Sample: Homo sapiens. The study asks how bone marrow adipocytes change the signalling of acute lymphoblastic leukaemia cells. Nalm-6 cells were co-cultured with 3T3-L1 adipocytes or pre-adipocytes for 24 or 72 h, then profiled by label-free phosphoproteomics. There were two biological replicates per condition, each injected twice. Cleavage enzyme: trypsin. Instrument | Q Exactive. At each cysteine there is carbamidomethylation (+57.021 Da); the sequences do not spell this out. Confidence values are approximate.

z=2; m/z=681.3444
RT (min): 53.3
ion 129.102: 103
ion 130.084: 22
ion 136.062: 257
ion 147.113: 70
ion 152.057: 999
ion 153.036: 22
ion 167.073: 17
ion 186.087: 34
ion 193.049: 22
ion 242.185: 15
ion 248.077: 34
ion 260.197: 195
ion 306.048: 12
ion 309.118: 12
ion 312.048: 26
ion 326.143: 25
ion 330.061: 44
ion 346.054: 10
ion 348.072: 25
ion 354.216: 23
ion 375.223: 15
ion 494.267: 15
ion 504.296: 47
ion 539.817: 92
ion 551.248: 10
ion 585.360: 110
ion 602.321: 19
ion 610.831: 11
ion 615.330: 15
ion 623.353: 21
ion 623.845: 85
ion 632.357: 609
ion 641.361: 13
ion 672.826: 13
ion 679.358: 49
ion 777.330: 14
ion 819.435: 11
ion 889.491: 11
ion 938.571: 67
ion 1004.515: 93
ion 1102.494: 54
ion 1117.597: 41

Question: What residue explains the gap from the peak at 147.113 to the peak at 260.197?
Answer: For a gap of 113.084, the match is leucine or isoleucine (L/I), with residue mass 113.084.

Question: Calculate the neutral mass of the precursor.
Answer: Taking the proton mass 1.00728 off the m/z and then multiplying by 2 gives 1360.674 Da.

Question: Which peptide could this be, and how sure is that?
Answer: {"ANAS[Phospho]PQKPLDLK": 0.99}

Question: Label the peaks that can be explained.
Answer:
129.10: y1-H2O
130.08: y1-NH3
147.11: y1
186.09: b2
242.19: y2-H2O
260.20: y2
326.14: b4-H3PO4
354.22: int. PQK
375.22: y3
504.30: y9-H3PO4 2+
539.82: y10-H3PO4 2+
585.36: y5
632.36: precursor-H3PO4 2+
672.83: precursor-NH3 2+
679.36: b7-H3PO4
777.33: b7
889.49: b9-H3PO4
938.57: y8
1004.52: b10-H3PO4
1102.49: b10
1117.60: b11-H3PO4

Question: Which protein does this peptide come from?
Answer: Nuclear receptor corepressor 2 (NCOR2, Q9Y618), residues 953 to 964.

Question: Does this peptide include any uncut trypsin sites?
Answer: Missed cleavages: none.

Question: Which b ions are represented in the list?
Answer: b2, b7 and b10.